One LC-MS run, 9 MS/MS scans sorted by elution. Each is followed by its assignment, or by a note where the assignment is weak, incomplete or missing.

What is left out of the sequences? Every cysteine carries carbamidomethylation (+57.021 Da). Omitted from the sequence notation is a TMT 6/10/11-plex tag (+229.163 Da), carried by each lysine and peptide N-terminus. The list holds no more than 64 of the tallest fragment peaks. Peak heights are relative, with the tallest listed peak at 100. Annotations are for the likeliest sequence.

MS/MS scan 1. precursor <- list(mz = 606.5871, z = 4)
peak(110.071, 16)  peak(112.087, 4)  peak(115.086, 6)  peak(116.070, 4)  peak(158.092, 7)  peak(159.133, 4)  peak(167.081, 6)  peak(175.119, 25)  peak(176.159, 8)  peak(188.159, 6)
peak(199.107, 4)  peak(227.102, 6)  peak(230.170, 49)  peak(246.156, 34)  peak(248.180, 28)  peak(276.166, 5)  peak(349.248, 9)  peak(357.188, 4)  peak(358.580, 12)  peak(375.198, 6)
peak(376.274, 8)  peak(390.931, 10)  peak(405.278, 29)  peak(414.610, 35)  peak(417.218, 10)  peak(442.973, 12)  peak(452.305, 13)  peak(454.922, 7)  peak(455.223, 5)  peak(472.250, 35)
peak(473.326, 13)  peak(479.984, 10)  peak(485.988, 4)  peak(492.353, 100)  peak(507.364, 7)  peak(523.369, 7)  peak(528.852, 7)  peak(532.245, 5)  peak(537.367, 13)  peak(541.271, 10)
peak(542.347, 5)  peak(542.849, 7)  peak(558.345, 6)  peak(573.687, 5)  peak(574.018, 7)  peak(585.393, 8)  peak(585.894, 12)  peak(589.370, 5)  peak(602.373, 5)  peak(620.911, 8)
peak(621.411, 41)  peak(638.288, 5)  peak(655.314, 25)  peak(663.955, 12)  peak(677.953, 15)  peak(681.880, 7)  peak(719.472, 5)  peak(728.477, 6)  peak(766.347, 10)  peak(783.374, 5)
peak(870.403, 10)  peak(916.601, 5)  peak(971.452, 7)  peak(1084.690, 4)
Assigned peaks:
175.119	y1
246.156	y2
375.198	y3
472.250	y4
537.367	b3 2+
358.580	b3 3+
585.894	b4 2+
390.931	b4 3+
621.411	b5 2+
414.610	b5 3+
677.953	b6 2+
452.305	b6 3+
728.477	b7 2+
485.988	b7 3+
158.092	y1-NH3
357.188	y3-H2O
455.223	y4-NH3
541.271	y5-H3PO4
655.314	y6-H3PO4
783.374	y7-H3PO4
870.403	y8-H3PO4
971.452	y9-H3PO4
528.852	b3-NH3 2+
719.472	b7-H2O 2+
199.107	EP-CO internal
227.102	EP internal
112.087	immonium R-NH3
230.170	tag ion
Putative IDs:
  KKEPAITSQNS[Phospho]PEAR [high]
Measured neutral mass: 2422.319 Da | Order taken from the database: K1-E3, S8-S11

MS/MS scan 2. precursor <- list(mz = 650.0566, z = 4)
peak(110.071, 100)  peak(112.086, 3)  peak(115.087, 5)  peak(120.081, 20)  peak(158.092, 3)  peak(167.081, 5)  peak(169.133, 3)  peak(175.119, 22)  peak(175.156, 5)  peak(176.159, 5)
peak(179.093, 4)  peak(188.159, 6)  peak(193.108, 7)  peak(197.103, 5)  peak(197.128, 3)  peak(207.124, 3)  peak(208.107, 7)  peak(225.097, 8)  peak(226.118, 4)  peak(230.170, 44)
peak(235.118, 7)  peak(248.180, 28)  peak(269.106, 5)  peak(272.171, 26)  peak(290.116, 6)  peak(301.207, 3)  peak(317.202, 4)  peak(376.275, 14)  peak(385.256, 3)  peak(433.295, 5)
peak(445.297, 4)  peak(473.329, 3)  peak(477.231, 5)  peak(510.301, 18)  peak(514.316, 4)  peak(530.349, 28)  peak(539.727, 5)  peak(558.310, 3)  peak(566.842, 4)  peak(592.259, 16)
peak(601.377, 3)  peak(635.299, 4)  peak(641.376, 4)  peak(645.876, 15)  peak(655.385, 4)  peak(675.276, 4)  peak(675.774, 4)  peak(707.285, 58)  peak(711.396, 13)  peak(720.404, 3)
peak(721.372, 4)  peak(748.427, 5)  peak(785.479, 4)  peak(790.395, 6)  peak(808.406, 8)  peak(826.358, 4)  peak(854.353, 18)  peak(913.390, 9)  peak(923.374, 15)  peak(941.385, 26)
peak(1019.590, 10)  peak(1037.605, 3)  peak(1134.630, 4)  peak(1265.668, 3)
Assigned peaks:
175.119	y1
272.171	y2
317.202	b1
477.231	b2
592.259	b3
707.285	b4
854.353	b5
941.385	b6
539.727	b7 2+
158.092	y1-NH3
785.479	y5-H3PO4
1019.590	y7-H3PO4
510.301	y7-H3PO4 2+
566.842	y8-H3PO4 2+
645.876	y10-H3PO4 2+
711.396	y11-H3PO4 2+
923.374	b6-H2O
675.276	b10-H2O 2+
826.358	a5
913.390	a6
197.103	SH-CO internal
207.124	PH-CO internal
225.097	SH internal
235.118	PH internal
269.106	HM internal
290.116	MGT internal
445.297	SK internal
110.071	immonium H
112.086	immonium R-NH3
120.081	immonium F
230.170	tag ion
675.774	b10-H2O 2+ 13C
Putative IDs:
  SCDDFSHMGTLPHSKS[Phospho]PR [fairly high]
  SCDDFSHMGTLPHS[Phospho]KSPR [very low]
Measured neutral mass: 2596.197 Da | Order taken from the database: M8-S16

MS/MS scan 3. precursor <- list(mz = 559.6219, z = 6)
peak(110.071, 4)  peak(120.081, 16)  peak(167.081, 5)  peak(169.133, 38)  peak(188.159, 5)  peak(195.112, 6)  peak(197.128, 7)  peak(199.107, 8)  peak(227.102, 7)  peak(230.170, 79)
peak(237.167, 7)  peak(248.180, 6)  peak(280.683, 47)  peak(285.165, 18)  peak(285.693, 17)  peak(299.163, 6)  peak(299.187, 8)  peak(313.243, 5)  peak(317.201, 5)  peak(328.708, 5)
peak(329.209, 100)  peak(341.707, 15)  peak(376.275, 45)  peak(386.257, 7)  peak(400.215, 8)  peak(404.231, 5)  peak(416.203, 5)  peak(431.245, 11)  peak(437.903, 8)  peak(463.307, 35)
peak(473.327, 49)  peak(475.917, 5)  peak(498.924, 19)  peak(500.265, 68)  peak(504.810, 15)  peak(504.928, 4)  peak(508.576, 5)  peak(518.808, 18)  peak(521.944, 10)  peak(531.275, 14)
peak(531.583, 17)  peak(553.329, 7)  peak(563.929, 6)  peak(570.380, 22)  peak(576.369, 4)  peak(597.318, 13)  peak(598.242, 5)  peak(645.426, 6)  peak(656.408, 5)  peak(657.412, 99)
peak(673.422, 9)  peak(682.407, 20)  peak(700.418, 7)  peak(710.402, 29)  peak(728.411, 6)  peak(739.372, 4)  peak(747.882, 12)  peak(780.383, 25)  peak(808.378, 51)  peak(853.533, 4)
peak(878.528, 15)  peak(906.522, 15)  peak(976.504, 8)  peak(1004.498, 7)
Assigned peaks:
376.275	y1
473.327	y2
237.167	y2 2+
570.380	y3
285.693	y3 2+
508.576	b11 3+
299.187	b4-H3PO4 2+
400.215	b6-H3PO4 2+
120.081	immonium F
230.170	tag ion
Putative IDs:
  RAAS[Phospho]SDQLRDNS[Phospho]PPPAFKPEPPK [medium]
  RAASS[Phospho]DQLRDNS[Phospho]PPPAFKPEPPK [very low]
Measured neutral mass: 3351.688 Da

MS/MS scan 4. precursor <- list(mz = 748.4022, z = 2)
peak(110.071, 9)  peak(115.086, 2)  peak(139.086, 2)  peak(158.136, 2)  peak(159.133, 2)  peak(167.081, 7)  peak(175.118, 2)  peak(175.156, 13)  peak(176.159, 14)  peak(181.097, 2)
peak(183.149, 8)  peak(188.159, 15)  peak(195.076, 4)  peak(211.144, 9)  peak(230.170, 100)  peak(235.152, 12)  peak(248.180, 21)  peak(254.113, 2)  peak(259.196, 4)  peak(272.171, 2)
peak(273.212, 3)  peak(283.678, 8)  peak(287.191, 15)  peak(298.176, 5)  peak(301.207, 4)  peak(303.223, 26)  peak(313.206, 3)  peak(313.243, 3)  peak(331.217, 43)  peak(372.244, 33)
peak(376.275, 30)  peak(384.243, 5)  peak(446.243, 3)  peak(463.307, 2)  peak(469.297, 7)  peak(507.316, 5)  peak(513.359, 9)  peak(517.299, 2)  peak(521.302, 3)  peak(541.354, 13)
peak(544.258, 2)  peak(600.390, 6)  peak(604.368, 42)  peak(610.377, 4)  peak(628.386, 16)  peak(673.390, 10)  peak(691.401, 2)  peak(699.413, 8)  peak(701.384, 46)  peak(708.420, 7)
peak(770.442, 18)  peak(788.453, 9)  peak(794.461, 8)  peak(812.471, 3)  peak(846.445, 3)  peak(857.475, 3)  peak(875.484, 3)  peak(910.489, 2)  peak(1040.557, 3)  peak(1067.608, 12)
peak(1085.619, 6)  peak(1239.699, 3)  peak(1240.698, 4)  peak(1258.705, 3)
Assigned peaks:
376.275	y1
507.316	y2
604.368	y3
331.217	b1
541.354	b3
628.386	b4
673.390	y4-H3PO4
770.442	y5-H3PO4
857.475	y6-H3PO4
1067.608	y8-H3PO4
610.377	b4-H2O
794.461	b6-H3PO4
303.223	a1
513.359	a3
600.390	a4
699.413	prec-H3PO4 2+
298.176	PLS internal
230.170	tag ion
Putative IDs:
  TPLSPS[Phospho]PMK [medium]
  TPLS[Phospho]PSPMK [very low]
Measured neutral mass: 1494.790 Da

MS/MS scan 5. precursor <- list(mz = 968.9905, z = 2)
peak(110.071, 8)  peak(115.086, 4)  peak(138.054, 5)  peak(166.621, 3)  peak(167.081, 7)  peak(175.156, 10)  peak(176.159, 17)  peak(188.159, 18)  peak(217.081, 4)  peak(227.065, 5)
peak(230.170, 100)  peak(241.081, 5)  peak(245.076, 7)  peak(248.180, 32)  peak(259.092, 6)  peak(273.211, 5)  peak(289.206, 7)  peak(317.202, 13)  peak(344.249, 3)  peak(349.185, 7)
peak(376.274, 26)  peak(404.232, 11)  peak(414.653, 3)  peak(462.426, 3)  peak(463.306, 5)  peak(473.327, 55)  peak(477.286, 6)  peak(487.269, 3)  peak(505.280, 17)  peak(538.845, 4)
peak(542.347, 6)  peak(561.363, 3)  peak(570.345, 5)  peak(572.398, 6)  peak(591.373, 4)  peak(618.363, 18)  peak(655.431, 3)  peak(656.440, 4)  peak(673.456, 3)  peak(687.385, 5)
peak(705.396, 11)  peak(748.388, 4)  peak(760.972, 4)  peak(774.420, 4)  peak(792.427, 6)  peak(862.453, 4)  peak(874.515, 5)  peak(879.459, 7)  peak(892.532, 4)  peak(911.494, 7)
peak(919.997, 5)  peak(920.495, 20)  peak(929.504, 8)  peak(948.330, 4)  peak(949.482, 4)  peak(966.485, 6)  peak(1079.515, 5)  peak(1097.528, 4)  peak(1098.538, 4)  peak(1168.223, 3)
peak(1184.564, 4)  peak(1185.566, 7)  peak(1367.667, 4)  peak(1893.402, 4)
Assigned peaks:
376.274	y1
473.327	y2
317.202	b1
404.232	b2
505.280	b3
618.363	b4
705.396	b5
792.427	b6
879.459	b7
966.485	b8
1097.528	b9
1184.564	b10
542.347	y3-H3PO4
655.431	y4-H3PO4
487.269	b3-H2O
687.385	b5-H2O
774.420	b6-H2O
1079.515	b9-H2O
289.206	a1
477.286	a3
919.997	prec-H3PO4 2+
230.170	tag ion
1098.538	b9 13C
Putative IDs:
  SSTLSSSSMSLS[Phospho]PK [high]
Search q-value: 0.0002 | Measured neutral mass: 1935.966 Da | Order taken from the database: L11-S12

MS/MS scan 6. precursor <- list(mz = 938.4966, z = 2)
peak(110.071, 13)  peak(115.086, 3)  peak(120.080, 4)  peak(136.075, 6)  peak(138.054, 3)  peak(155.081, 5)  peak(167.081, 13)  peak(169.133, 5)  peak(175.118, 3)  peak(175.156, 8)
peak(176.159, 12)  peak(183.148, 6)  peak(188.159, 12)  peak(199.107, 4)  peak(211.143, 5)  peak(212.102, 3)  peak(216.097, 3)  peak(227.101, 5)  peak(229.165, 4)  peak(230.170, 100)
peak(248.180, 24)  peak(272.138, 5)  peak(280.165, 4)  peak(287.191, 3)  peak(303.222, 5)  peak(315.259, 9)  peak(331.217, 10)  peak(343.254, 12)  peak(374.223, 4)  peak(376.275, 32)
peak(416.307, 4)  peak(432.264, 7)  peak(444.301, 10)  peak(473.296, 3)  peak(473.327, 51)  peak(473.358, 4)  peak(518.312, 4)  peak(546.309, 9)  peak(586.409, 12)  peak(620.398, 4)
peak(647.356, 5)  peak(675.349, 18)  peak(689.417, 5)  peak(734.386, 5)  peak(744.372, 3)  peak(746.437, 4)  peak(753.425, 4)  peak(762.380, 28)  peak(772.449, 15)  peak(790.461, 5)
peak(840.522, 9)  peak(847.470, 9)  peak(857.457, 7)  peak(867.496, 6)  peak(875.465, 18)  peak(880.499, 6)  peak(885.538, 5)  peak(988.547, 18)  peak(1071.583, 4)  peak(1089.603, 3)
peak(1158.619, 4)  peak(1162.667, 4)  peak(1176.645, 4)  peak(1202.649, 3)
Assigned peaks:
376.275	y1
473.327	y2
620.398	y3
331.217	b1
432.264	b2
546.309	b3
675.349	b4
762.380	b5
875.465	b6
988.547	b7
1089.603	b8
689.417	y4-H3PO4
790.461	y5-H3PO4
744.372	b5-H2O
857.457	b6-H2O
1071.583	b8-H2O
1158.619	b9-H3PO4
303.222	a1
518.312	a3
647.356	a4
734.386	a5
847.470	a6
120.080	immonium F
230.170	tag ion
Putative IDs:
  TTNESLLTS[Phospho]FPK [fairly high]
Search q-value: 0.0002 | Measured neutral mass: 1874.979 Da | Order taken from the database: none

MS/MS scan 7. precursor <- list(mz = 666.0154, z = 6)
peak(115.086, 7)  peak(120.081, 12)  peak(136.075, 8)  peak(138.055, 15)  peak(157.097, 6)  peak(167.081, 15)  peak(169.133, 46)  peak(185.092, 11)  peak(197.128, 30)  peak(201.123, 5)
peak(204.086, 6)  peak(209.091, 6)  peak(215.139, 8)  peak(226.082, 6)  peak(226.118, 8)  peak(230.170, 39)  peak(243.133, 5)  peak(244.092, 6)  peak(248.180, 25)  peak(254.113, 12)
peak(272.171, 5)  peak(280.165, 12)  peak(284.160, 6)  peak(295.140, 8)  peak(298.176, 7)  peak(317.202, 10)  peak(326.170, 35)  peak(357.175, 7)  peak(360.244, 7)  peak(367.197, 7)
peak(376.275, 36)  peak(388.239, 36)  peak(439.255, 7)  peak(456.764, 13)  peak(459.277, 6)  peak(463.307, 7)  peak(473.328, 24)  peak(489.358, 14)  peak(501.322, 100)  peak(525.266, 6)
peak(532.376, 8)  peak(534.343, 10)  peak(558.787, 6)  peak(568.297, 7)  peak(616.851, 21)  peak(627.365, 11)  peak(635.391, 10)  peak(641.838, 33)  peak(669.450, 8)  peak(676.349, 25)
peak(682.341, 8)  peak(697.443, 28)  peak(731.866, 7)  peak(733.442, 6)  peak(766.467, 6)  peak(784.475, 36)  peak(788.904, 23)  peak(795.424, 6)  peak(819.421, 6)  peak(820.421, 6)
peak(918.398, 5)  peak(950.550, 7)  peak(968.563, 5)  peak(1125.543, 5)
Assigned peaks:
376.275	y1
532.376	y2
456.764	y5 2+
641.838	y9 2+
317.202	b1
388.239	b2
501.322	b3
697.443	b5
784.475	b6
968.563	b8
676.349	y10-H3PO4 2+
788.904	y12-H3PO4 2+
766.467	b6-H2O
950.550	b8-H2O
360.244	a2
473.328	a3
669.450	a5
157.097	SP-CO internal
167.081	SP-H2O internal
169.133	PV-CO internal
185.092	SP internal
197.128	PV internal
201.123	SI internal
215.139	EI-CO internal
226.082	EN-H2O internal
226.118	PQ internal
243.133	EI internal
244.092	EN internal
280.165	PSI-H2O internal
284.160	PVS internal
298.176	PSI internal
326.170	PVE internal
357.175	IEN internal
439.255	PVEI internal
568.297	PVEIE internal
682.341	PVEIEN internal
230.170	tag ion
Putative IDs:
  SALPVSPSISSAPVPVEIENLPQS[Phospho]PGTDQHDRK [fairly high]
Measured neutral mass: 3990.049 Da | Order taken from the database: P4-V5, P7-S8, I9-S24, P25-D28, Q29-D31

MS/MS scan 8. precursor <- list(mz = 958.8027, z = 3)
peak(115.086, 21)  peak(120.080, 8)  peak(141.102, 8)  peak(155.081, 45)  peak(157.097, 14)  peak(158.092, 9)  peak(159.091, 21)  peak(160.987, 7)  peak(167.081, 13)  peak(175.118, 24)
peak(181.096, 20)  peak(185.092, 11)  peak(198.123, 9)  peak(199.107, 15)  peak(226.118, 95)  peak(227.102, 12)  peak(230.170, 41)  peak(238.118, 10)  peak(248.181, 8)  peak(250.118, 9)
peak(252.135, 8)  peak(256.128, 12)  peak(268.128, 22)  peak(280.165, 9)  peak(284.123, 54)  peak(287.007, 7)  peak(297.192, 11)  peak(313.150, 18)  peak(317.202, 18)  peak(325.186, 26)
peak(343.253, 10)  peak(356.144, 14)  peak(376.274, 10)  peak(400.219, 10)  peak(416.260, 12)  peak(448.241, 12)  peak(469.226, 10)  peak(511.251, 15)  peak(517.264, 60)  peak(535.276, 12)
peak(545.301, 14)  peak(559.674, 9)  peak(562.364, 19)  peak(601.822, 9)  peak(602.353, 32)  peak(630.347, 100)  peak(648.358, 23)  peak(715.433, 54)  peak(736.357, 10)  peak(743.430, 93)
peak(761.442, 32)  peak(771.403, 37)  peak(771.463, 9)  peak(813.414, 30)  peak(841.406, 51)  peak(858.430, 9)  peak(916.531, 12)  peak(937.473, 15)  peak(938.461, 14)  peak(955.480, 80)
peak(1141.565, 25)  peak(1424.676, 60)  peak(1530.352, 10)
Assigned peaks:
175.118	y1
416.260	y4
545.301	y5
771.403	y7
858.430	y8
955.480	y9
1141.565	y10
1424.676	y13
317.202	b1
448.241	b2
535.276	b3
648.358	b4
761.442	b5
158.092	y1-NH3
841.406	y8-NH3
937.473	y9-H2O
938.461	y9-NH3
517.264	b3-H2O
630.347	b4-H2O
743.430	b5-H2O
155.081	PG internal
157.097	PS-CO internal
167.081	PS-H2O internal
181.096	PT-H2O internal
185.092	PS internal
198.123	PQ-CO internal
199.107	PT internal
226.118	PQ internal
227.102	PE internal
284.123	PGE internal
325.186	PQV internal
356.144	PEE internal
469.226	PEEL internal
159.091	immonium W
230.170	tag ion
Putative IDs:
  SMSLIPTS[Phospho]PQVPGEWPSPEELGAR [medium]
  SMSLIPT[Phospho]SPQVPGEWPSPEELGAR [very low]
  SMS[Phospho]LIPTSPQVPGEWPSPEELGAR [very low]
Measured neutral mass: 2873.386 Da

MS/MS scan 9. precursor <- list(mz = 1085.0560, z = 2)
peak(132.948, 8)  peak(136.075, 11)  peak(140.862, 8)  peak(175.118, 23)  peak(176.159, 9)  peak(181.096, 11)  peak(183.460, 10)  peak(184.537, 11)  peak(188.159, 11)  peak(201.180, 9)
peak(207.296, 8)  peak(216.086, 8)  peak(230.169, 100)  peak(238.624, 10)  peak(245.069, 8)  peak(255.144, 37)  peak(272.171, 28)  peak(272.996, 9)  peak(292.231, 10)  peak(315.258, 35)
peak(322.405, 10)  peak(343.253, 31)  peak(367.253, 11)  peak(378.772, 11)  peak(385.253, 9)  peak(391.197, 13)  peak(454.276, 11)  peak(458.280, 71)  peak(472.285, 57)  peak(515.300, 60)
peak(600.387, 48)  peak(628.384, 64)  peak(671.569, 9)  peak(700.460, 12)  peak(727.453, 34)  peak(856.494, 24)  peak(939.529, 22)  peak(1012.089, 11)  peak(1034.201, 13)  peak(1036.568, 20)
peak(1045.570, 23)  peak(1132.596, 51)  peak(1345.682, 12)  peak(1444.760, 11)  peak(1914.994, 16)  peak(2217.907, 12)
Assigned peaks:
175.118	y1
272.171	y2
385.253	y3
472.285	y4
1132.596	y10
343.253	b1
458.280	b2
515.300	b3
628.384	b4
727.453	b5
856.494	b6
255.144	y2-NH3
454.276	y4-H2O
939.529	b7-H3PO4
315.258	a1
600.387	a4
136.075	immonium Y
230.169	tag ion
Putative IDs:
  LDGLVET[Phospho]PTGYIESLPR [high]
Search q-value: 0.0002 | Measured neutral mass: 2168.097 Da | Order taken from the database: P8-E13

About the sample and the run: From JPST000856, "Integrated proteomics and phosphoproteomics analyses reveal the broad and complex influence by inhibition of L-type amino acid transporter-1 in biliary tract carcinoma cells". The sample derives from Homo sapiens. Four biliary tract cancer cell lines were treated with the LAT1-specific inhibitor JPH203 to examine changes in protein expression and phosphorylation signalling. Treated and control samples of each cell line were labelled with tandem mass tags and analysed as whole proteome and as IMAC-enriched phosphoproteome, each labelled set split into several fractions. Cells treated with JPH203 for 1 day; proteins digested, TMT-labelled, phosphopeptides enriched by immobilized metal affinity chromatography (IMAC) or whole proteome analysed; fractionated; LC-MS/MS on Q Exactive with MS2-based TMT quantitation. Recorded for this sample: strain: KKU-213; material: biliary tract cancer cells; extract: IMAC phosphopeptide enrichment. Peptides were produced with trypsin as the protease. Spectrometer: Q Exactive.